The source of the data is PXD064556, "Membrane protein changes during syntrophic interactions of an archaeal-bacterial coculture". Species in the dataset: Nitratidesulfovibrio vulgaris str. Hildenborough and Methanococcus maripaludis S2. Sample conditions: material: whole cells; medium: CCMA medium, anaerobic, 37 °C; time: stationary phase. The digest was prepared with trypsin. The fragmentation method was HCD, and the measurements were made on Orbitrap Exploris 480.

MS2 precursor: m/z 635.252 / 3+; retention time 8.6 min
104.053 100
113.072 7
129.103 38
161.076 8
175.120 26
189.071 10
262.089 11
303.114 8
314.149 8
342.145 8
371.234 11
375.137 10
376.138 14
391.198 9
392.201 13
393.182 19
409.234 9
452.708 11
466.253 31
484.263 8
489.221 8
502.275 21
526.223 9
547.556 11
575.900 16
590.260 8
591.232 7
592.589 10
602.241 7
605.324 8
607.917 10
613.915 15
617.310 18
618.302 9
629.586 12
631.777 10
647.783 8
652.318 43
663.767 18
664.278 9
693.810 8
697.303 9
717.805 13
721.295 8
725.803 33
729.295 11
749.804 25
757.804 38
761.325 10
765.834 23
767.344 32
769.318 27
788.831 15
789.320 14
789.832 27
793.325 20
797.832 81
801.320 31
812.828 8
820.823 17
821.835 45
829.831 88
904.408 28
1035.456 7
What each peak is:
y1 +R 175.120
y3 +PH 409.234
y4 +G 466.253
y6 +GE 652.318
y7 +D 767.344
y8 +H 904.408
y8^2+ 452.708
y9^2+ +M[Oxidation] 526.223
y10^2+ +Q 590.260
y11^2+ +M[Oxidation] 663.767
y12^2+ +M 729.295
y13^2+ +G 757.804
y14^2+ +S 801.320
y15^2+ +G 829.831
b4 303.114
y3-17 392.201
y11-64^2+ 631.777
y13-64^2+ 725.803
y14-64^2+ 769.318
y15-64^2+ 797.832
y15-18^2+ 820.823
p-64^3+ 613.915
int. GM-28 161.076
int. GM 189.071
immonium M 104.053
Rank 1: GGMGSGMM[Oxidation]QM[Oxidation]HDGEGPHR
Confidence: 85%
Lower-ranked matches: GGMGSGM[Oxidation]MQM[Oxidation]HDGEGPHR [5%]
Formula: C72H114N26O27S4; Backbone bonds with an ion: 13 of 17; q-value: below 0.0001; Species: Nitratidesulfovibrio vulgaris; Stretches of unproven order: G1-M3, G13-E14, P16-H17